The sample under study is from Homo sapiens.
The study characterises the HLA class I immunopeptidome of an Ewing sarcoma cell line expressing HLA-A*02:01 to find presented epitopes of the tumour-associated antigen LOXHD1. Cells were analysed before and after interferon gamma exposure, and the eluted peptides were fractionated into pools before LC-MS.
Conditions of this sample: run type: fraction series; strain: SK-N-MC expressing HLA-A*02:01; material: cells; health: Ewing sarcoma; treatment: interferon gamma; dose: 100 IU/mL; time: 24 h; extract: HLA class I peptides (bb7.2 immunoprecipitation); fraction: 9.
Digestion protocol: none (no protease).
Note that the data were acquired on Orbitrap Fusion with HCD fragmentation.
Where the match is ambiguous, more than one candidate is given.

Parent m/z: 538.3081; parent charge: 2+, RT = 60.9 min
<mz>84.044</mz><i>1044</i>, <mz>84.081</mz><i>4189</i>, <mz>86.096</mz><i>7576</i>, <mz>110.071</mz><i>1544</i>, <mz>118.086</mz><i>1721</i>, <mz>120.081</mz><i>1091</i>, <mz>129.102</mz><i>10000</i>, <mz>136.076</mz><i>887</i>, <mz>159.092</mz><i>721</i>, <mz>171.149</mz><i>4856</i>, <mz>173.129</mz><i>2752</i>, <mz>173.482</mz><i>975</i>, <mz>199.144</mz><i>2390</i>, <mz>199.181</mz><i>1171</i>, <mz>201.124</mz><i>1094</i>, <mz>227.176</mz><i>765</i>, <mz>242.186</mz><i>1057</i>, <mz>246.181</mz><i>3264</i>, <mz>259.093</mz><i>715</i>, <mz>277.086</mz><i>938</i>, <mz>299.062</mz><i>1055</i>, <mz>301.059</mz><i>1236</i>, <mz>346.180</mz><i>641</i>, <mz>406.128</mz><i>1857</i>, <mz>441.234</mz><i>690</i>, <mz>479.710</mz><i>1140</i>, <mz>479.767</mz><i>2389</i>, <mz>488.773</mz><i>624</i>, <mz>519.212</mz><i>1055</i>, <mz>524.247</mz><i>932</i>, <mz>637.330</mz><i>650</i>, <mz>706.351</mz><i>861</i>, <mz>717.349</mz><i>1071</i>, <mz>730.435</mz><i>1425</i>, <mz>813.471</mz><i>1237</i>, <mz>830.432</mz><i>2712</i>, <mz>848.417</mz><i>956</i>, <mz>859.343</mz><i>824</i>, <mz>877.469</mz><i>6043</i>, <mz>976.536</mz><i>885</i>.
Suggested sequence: VVM[+15.9949]EELLKV
Confidence in the match: almost certain
Elemental formula: C48H86N10O15S
Theoretical neutral mass: 1074.5995 Da
Explained intensity: 64%
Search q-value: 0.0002
Species: Homo sapiens
Measured neutral mass: 1074.602 Da
Residues the ladder does not order: E4-L6
Annotated peaks:
- Imm-E-H2O, 84.04
- Imm-K-NH3, 84.08
- Imm-L/I, 86.10
- y1, 118.09
- a2, 171.15
- b2, 199.14
- internal LL-CO, 199.18
- internal LL, 227.18
- internal LK, 242.19
- y2, 246.18
- internal EE, 259.09
- internal M[+15.9949]E, 277.09
- b3, 346.18
- internal M[+15.9949]EE, 406.13
- b8(2+), 479.77
- y8(2+), 488.77
- internal M[+15.9949]EEL, 519.21
- b6, 717.35
- y6, 730.44
- y7-CH4SO, 813.47
- b7, 830.43
- y7, 877.47
- y8, 976.54